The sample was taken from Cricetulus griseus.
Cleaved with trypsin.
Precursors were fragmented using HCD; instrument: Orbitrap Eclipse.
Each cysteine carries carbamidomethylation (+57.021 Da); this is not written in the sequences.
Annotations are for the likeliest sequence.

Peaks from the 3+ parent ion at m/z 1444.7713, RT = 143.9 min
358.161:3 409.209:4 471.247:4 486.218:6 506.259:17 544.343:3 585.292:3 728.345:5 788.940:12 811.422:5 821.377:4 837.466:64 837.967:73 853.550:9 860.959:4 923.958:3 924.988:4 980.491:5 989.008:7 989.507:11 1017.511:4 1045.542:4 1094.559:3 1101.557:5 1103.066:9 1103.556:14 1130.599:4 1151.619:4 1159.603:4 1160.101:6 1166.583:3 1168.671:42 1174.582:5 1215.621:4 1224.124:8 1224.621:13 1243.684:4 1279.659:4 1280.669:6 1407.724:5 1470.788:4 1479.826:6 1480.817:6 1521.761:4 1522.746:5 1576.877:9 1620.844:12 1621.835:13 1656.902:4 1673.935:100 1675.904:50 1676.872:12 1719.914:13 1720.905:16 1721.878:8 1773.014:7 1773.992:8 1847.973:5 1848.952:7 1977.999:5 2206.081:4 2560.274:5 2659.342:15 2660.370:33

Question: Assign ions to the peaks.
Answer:
DLE internal 358.161
PPVD internal 409.209
ELDL internal 471.247
QELD internal 486.218
PPPVD internal 506.259
y5 544.343
y15^2+ 788.940
y16^2+ 837.466
y16^2+ isotope 837.967
y8 853.550
b17-NH3^2+ 980.491
b17^2+ 989.008
b17^2+ isotope 989.507
b18^2+ 1045.542
b19-NH3^2+ 1094.559
b19^2+ 1103.066
b20^2+ 1159.603
b20^2+ isotope 1160.101
b10 1166.583
y11 1168.671
b21-NH3^2+ 1215.621
b21^2+ 1224.124
b21^2+ isotope 1224.621
b11 1279.659
b22^2+ 1280.669
b12 1407.724
y14 1479.826
y14 isotope 1480.817
b13 1521.761
y15 1576.877
b14 1620.844
b14 isotope 1621.835
y16-NH3 1656.902
y16 1673.935
b15 1719.914
b15 isotope 1720.905
y17 1773.014
b16 1847.973

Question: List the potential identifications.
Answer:
1. VFLSPDLEHQLQNVVQELDLEIVPPPVDPSMPVILNIGK, probability 99%

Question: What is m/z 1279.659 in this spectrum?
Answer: The identity of the m/z 1279.659 peak is b11: the first 11 residues (VFLSPDLEHQL), charge 1+.

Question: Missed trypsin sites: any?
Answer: None were missed.

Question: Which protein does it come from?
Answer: ATP-dependent RNA helicase A (Dhx9, A0A9J7G2T1), residues 280 to 318; the same sequence is also encoded elsewhere (other genes: 1).

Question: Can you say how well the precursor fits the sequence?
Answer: The calculated m/z comes out at 1444.7782, for an error of -4.8 ppm.